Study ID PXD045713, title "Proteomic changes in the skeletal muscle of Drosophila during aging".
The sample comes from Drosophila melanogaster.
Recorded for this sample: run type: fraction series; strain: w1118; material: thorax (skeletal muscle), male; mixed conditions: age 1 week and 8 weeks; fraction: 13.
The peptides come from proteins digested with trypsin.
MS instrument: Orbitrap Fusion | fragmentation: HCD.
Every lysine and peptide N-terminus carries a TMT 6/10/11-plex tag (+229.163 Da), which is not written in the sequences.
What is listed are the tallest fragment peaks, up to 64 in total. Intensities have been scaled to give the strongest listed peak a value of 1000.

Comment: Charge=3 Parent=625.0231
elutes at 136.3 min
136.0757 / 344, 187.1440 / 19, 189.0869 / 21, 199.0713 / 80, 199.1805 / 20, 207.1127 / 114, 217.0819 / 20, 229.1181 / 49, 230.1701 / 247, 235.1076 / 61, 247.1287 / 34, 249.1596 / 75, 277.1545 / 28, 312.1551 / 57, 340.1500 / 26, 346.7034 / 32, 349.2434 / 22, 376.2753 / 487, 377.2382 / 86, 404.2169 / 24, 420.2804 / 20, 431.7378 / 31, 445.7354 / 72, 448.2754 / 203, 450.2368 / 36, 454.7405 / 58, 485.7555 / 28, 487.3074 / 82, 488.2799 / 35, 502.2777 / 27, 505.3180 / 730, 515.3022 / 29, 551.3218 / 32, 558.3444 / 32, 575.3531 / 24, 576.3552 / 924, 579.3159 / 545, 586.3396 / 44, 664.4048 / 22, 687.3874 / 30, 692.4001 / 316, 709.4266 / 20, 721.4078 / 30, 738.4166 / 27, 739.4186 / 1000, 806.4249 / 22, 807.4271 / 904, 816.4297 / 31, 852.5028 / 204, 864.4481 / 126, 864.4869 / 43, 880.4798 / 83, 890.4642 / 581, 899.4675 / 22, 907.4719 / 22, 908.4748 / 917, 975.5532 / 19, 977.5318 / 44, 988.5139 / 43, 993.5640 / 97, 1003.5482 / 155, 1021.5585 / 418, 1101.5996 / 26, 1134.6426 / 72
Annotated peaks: {"Y immonium": 136.0757, "int. DT-CO": 189.0869, "int. DT-H2O": 199.0713, "int. YA-CO": 207.1127, "int. DT": 217.0819, "int. LD": 229.1181, "tag ion": 230.1701, "int. YA": 235.1076, "int. IY-CO": 249.1596, "int. IY": 277.1545, "a1": 349.2434, "y1": 376.2753, "b1": 377.2382, "a2": 420.2804, "b2": 448.2754, "y2-H2O": 487.3074, "y2": 505.3180, "a3": 551.3218, "y3-H2O": 558.3444, "y3": 576.3552, "b3": 579.3159, "a4": 664.4048, "b4": 692.4001, "y4-H2O": 721.4078, "y4": 739.4186, "b5": 807.4271, "y5": 852.5028, "a6": 880.4798, "b6-H2O": 890.4642, "b6": 908.4748, "a7": 993.5640, "b7-H2O": 1003.5482, "b7": 1021.5585, "b8": 1134.6426}
Peptide: FAMLDTLIYAEK
Assignment confidence: 0.99
Elemental formula: C82[13C]8H143N15[15N]2O23S
Calculated monoisotopic mass: 1872.0473 Da
Backbone bonds with an ion: 11 of 11
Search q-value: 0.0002
Species: Drosophila melanogaster